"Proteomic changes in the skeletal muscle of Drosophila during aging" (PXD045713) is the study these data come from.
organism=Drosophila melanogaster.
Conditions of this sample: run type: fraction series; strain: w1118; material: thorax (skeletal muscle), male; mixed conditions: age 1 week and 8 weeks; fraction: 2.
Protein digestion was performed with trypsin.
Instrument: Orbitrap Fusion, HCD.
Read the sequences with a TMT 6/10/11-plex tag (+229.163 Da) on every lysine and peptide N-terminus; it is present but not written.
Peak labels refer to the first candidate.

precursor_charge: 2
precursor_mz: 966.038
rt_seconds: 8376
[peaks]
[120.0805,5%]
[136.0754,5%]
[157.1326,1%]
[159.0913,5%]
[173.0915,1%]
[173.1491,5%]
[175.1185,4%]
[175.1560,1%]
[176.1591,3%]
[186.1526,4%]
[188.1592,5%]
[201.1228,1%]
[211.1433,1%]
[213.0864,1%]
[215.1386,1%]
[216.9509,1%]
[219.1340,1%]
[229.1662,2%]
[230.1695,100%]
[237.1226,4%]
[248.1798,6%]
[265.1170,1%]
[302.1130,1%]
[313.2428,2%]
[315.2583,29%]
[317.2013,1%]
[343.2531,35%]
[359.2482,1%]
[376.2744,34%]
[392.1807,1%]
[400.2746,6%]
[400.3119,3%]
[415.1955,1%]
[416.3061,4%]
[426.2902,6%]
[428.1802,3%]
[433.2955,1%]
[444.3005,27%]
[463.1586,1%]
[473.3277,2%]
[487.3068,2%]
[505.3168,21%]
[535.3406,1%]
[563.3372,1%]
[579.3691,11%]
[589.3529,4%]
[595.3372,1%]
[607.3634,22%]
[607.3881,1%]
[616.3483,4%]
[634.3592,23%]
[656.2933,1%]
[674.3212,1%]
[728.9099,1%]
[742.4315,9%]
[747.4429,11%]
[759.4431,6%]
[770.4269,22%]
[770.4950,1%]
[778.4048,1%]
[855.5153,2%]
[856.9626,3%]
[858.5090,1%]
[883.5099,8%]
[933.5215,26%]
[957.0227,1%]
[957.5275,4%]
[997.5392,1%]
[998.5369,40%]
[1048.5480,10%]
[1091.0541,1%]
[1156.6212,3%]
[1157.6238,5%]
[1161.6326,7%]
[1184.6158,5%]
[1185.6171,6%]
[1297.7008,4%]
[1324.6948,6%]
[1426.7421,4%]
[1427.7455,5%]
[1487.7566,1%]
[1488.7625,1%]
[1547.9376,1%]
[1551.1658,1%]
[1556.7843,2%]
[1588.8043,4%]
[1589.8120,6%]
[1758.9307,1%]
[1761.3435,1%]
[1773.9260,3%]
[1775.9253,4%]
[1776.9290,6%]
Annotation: 136.0754 is Imm-Y, 159.0913 is Imm-W, 230.1695 is whole tag, 237.1226 is int TY-CO, 265.1170 is int TY, 302.1130 is int DW, 315.2583 is a1+, 343.2531 is b1+, 359.2482 is y1-NH3+, 376.2744 is y1+, 392.1807 is int YLD, 415.1955 is int LDW, 416.3061 is a2+, 426.2902 is b2-H2O+, 428.1802 is int TYY, 444.3005 is b2+, 487.3068 is y2-H2O+, 505.3168 is y2+, 579.3691 is a3+, 589.3529 is b3-H2O+, 607.3634 is b3+, 616.3483 is y3-H2O+, 634.3592 is y3+, 742.4315 is a4+, 747.4429 is y4+, 770.4269 is b4+, 855.5153 is a5+, 883.5099 is b5+, 933.5215 is y5+, 957.0227 is p-H2O++, 998.5369 is b6+, 1048.5480 is y6+, 1156.6212 is a7+, 1161.6326 is y7+, 1184.6158 is b7+, 1185.6171 is b7+ isotope, 1297.7008 is b8+, 1324.6948 is y8+, 1426.7421 is b9+, 1427.7455 is b9+ isotope, 1487.7566 is y9+, 1488.7625 is y9+ isotope, 1588.8043 is y10+, 1589.8120 is y10+ isotope
Proposed sequence: ITYYLDWIEEK
Conf.: high
Modified residues: only the fixed ones
Molecular formula: C87[13C]8H141N15[15N]2O25
Theoretical neutral mass: 1930.0494 Da